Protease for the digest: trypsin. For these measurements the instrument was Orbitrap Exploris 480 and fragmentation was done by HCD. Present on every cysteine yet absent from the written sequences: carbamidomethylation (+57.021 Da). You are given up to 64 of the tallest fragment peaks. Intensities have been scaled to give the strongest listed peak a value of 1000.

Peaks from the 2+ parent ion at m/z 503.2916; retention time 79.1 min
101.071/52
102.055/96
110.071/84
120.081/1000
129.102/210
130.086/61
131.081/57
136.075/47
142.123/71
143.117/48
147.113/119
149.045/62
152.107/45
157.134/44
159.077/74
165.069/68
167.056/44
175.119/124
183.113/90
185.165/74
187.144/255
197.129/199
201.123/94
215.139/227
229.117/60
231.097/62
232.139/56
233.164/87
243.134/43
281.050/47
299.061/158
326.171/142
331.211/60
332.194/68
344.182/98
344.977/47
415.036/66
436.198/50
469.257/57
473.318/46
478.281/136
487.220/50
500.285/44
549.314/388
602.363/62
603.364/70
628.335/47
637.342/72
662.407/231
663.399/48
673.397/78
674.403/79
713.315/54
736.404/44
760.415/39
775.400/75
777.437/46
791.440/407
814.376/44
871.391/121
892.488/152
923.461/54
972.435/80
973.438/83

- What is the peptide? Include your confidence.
  LTEIAFVGR
Match probability: 99%
Close rivals: none found

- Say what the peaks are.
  {"102.055": "immonium E", "120.081": "immonium F", "175.119": "y1+", "187.144": "a2+", "197.129": "b2-H2O+", "215.139": "b2+", "231.097": "internal TE", "232.139": "y2+", "243.134": "internal EI", "326.171": "b3-H2O+", "331.211": "y3+", "344.182": "b3+", "478.281": "y4+", "549.314": "y5+", "791.440": "y7+", "892.488": "y8+"}
Looks chimeric with: LDGKDVFFLTGTDEHGQK (4+, m/z 502.50): y1+ 147.113, b2+ 229.117, y3+ 332.194, b7+ 775.400, y8+ 871.391, y9+ 972.435